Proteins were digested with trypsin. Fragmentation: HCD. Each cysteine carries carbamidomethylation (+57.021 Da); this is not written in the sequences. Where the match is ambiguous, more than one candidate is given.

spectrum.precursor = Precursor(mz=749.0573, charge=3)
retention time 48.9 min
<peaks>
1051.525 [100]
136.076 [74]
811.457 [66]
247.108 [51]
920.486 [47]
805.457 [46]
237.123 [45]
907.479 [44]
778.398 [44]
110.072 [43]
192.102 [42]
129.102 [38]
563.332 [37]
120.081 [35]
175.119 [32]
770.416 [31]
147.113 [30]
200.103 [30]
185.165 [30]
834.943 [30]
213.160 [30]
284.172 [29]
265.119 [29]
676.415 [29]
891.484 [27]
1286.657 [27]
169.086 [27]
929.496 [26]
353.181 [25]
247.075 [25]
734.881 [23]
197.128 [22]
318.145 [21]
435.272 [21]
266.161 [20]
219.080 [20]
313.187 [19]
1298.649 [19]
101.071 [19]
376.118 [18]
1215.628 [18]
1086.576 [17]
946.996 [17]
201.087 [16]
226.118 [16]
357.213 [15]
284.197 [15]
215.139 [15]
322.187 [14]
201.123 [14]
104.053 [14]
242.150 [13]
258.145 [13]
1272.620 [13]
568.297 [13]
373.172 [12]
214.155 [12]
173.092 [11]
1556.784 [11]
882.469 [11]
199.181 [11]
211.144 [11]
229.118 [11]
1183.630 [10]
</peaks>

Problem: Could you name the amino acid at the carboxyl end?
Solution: Lysine, K.

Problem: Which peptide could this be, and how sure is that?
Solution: YTAQLLSGLDYLHSNSVVHK (confidence 99%)

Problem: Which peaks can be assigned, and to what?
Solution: [(101.071, "immonium Q"), (110.072, "immonium H"), (129.102, "y1-H2O"), (136.076, "immonium Y"), (147.113, "y1"), (237.123, "a2"), (247.108, "b2-H2O"), (258.145, "int(LSG)"), (265.119, "b2"), (266.161, "y2-H2O"), (284.172, "y2"), (313.187, "int(AQL)"), (318.145, "b3-H2O"), (373.172, "int(SGLD)"), (734.881, "y13(2+)"), (770.416, "y7"), (778.398, "y14(2+)"), (834.943, "y15(2+)"), (882.469, "y16-H2O(2+)"), (891.484, "y16(2+)"), (907.479, "y8"), (946.996, "y17-NH3(2+)"), (1183.630, "y10"), (1298.649, "y11")]

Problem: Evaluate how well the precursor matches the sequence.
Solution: m/z calculated: 749.0586. Resulting error: -1.7 ppm.

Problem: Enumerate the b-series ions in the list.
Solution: b2.

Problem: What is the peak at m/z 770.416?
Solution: For m/z 770.416, the assignment is y7: the last 7 residues (SNSVVHK), charge 1+.